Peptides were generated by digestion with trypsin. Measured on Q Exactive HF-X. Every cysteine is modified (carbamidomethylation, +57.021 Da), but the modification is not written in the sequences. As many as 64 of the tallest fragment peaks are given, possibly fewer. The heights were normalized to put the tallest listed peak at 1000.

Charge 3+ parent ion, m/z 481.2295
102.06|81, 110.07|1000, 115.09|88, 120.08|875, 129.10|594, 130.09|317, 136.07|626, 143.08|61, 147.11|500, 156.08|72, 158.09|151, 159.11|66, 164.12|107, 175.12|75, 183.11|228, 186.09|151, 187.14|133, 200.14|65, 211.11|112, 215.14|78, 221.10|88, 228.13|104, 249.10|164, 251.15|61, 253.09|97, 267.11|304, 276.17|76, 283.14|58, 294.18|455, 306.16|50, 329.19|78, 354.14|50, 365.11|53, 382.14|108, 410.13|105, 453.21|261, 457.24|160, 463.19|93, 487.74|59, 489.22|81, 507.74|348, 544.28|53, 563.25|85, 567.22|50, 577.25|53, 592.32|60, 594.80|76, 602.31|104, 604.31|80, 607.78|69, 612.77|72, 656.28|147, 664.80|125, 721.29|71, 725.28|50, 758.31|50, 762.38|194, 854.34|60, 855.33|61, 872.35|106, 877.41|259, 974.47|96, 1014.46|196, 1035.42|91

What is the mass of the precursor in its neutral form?
First m/z − 1.00728, then × 3: 1440.667 Da.

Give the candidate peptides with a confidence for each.
1. LNAEHDGTFYFK, 99%

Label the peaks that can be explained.
102.06 is immonium E, 110.07 is immonium H, 120.08 is immonium F, 129.10 is y1-H2O, 130.09 is y1-NH3, 136.07 is immonium Y, 147.11 is y1, 158.09 is NA-CO internal, 186.09 is NA internal, 200.14 is a2, 211.11 is b2-NH3, 228.13 is b2, 249.10 is EH-H2O internal, 253.09 is HD internal, 267.11 is EH internal, 276.17 is y2-H2O, 294.18 is y2, 382.14 is EHD internal, 457.24 is y3, 507.74 is y8 2+, 563.25 is y9-H2O 2+, 604.31 is y4, 607.78 is y10 2+, 656.28 is y11-NH3 2+, 664.80 is y11 2+, 762.38 is y6, 877.41 is y7, 1014.46 is y8

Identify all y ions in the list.
y1, y2, y3, y4, y6, y7, y8, y10 and y11.

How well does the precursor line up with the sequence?
Taking 481.2297 as the calculated m/z, the error equals -0.5 ppm.

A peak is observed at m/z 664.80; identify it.
The signal at m/z 664.80 is annotated y11 2+: the last 11 residues (NAEHDGTFYFK), charge 2+.